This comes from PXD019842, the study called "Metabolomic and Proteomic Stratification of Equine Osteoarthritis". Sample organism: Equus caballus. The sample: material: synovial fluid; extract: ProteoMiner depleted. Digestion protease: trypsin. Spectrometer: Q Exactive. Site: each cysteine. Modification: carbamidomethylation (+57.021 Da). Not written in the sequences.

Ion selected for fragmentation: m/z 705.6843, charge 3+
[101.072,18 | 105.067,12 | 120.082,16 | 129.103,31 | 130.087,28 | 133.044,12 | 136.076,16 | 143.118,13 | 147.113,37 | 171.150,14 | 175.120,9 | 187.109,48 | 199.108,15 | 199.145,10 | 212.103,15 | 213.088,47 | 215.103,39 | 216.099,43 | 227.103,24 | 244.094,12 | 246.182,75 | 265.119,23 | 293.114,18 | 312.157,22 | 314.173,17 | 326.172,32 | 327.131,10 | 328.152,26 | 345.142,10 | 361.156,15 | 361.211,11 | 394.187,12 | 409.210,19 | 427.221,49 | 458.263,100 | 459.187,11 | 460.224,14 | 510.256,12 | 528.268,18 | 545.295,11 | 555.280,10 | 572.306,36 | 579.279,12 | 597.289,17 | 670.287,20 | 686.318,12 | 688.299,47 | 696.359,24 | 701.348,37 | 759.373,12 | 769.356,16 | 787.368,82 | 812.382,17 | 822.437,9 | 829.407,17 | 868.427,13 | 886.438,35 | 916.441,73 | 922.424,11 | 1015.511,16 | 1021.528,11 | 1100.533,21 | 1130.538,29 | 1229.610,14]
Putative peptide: TPEVTCVVVDVSQENPDVK (very strong)
Mods: only the fixed ones
Monoisotopic mass: 2114.0202 Da
Precursor mass error: +5.2 ppm
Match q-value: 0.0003
Labelled peaks:
- y1 +K, 147.11
- y2 +V, 246.18
- y3 +D, 361.21
- y4 +P, 458.26
- y5 +N, 572.31
- y6 +E, 701.35
- y7 +Q, 829.41
- y8 +S, 916.44
- y9 +V, 1015.51
- y10 +D, 1130.54
- y11 +V, 1229.61
- b2 +TP, 199.11
- b3 +E, 328.15
- b4 +V, 427.22
- b5 +T, 528.27
- b6 +C, 688.30
- b7 +V, 787.37
- b8 +V, 886.44
- b10 +VD, 1100.53
- y1-H2O, 129.10
- y1-NH3, 130.09
- y5-NH3, 555.28
- y7-NH3, 812.38
- b4-H2O, 409.21
- b5-H2O, 510.26
- b6-H2O, 670.29
- b7-H2O, 769.36
- b8-H2O, 868.43
- a7, 759.37
- int VV-CO, 171.15
- int VS, 187.11
- int VV, 199.15
- int NP, 212.10
- int PD, 213.09
- int VD, 215.10
- int SQ, 216.10
- int PE, 227.10
- int EN, 244.09
- int PDV, 312.16
- int VVD, 314.17
- int PEV, 326.17
- int NPD, 327.13
- int SQE, 345.14
- int VTC, 361.16
- int SQEN, 459.19
- int VTCV, 460.22
- int PEVTCV, 686.32
- imm Q, 101.07
- imm C(cam), 133.04